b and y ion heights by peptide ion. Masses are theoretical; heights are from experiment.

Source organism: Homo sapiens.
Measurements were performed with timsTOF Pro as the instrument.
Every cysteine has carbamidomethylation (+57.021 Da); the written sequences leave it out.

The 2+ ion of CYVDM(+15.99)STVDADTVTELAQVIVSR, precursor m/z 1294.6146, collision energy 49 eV
262.151:400 = y2
324.101:279 = b2
361.219:1000 = y3
423.170:400 = b3
474.303:818 = y4
538.197:285 = b4
573.372:600 = y5
685.232:249 = b5
701.430:273 = y6
772.264:267 = b6
772.468:412 = y7
873.312:249 = b7
885.552:540 = y8
972.380:303 = b8
1014.594:339 = y9
1087.407:61 = b9
1115.642:685 = y10
1273.471:315 = b11
1315.758:260 = y12
1374.519:133 = b12
1430.785:67 = y13
1473.587:321 = b13
1501.822:85 = y14
1574.635:218 = b14
1616.849:212 = y15

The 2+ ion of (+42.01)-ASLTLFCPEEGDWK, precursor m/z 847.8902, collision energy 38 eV
314.171:249 = b3
333.192:722 = y2
415.219:819 = b4
448.219:156 = y3
505.241:337 = y4
528.303:966 = b5
634.283:268 = y5
675.371:449 = b6
763.326:166 = y6
835.402:561 = b7
860.378:1000 = y7
1020.409:995 = y8
1167.478:581 = y9
1280.562:244 = y10
1381.609:151 = y11
1494.693:146 = y12

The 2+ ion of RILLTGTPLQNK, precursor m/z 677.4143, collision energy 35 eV
261.156:300 = y2
270.192:200 = b2
383.277:150 = b3
389.214:329 = y3
496.361:117 = b4
502.298:154 = y4
597.408:363 = b5
599.351:1000 = y5
654.430:350 = b6
700.399:129 = y6
755.477:679 = b7
757.420:183 = y7
858.468:88 = y8
965.614:112 = b9
971.552:217 = y9
1093.673:408 = b10
1197.720:213 = y11
1207.716:246 = b11

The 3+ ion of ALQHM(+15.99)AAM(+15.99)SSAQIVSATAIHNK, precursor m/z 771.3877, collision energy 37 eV
398.215:764 = y3
443.699:1000 = b8++
450.246:427 = b4
470.764:455 = y9++
487.215:664 = b9++
511.299:455 = y4
582.336:464 = y5
597.281:309 = b5
630.279:409 = b12++
668.318:282 = b6
670.370:118 = y13++
683.383:245 = y6
686.821:400 = b13++
736.355:509 = b14++
739.356:100 = b7
754.421:482 = y7
822.922:664 = y16++
841.453:427 = y8
886.391:364 = b8
940.521:700 = y9
973.423:336 = b9
1053.605:700 = y10
1060.455:91 = b10
1181.664:318 = y11
1252.701:336 = y12
1259.551:482 = b12

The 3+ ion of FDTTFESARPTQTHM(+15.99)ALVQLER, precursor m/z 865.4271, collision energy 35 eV
263.103:620 = b2
304.162:106 = y2
364.150:584 = b3
465.198:752 = b4
488.268:779 = y8++
545.304:558 = y4
556.798:301 = y9++
607.322:611 = y10++
612.266:389 = b5
644.373:186 = y5
721.875:1000 = y12++
741.309:672 = b6
741.847:398 = b13++
757.457:407 = y6
770.401:212 = y13++
810.376:531 = b14++
828.341:575 = b7
828.494:858 = y7
848.452:593 = y14++
883.894:522 = b15++
883.970:478 = y15++
919.412:354 = b16++
927.486:929 = y16++
975.529:336 = y8
975.954:230 = b17++
992.007:336 = y17++
1055.479:186 = b9
1065.542:672 = y18++
1116.066:89 = y19++
1166.589:841 = y20++
1224.103:451 = y21++
1381.638:186 = b12

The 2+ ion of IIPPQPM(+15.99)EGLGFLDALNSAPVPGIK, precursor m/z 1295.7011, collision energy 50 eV
414.271:1000 = y4
549.340:951 = b5
610.392:410 = y6
681.429:820 = y7
768.461:721 = y8
995.588:721 = y10
1181.652:164 = y12
1294.737:951 = y13
1296.666:771 = b12

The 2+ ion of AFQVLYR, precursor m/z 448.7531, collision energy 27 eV
338.182:277 = y2
347.171:170 = b3
451.266:682 = y3
550.335:1000 = y4
678.393:402 = y5
825.462:75 = y6